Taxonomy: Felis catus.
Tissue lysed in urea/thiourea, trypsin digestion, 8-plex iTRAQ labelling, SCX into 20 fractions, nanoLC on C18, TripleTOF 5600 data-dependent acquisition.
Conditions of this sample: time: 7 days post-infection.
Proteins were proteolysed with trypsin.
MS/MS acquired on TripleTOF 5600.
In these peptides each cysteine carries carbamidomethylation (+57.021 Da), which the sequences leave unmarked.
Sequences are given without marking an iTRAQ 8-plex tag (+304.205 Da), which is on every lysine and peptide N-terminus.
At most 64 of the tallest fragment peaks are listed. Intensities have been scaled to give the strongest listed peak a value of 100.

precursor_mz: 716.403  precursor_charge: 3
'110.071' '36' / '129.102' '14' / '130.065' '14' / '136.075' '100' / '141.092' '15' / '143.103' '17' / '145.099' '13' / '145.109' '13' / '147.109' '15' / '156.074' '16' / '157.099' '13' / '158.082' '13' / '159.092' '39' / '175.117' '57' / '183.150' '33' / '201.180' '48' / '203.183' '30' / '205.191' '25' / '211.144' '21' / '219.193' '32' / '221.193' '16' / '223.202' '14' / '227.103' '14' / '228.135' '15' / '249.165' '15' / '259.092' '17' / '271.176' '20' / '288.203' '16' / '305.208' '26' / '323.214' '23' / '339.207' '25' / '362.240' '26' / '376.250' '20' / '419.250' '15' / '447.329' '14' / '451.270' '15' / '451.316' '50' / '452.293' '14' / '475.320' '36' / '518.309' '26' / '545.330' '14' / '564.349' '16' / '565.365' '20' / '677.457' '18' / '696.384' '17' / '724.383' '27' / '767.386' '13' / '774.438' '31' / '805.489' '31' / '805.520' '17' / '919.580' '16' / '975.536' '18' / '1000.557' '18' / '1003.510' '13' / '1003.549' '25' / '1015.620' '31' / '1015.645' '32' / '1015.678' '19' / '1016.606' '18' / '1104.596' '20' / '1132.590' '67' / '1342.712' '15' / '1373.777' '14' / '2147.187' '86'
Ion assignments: 175.117 is y1, 288.203 is y2, 451.270 is y3, 564.349 is y4, 805.489 is y6, 1015.620 is y8, 1373.777 is y11, 774.438 is b4, 1003.549 is b6, 1132.590 is b7, 1342.712 is b9, 271.176 is y2-NH3, 545.330 is b2-NH3, 1104.596 is a7, 565.365 is internal PLQIL, 136.075 is immonium Y
What it could be:
  TRPDTQEPLQILYIR (secure)
PTMs: only the fixed ones
Chemical formula: C89[13C]7H159N26[15N]O28
Calculated monoisotopic mass: 2146.2053 Da
Backbone bonds with an ion: 8 of 14
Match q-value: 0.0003
Protein match: FAD synthase (FLAD1, A0ABI7YX31)
Position in protein: 338-352
Protein's organism: Felis catus
Observed mass: 2146.187 Da
Stretches of unproven order: T1-D4, T5-Q6, P8-L9, Q10-I11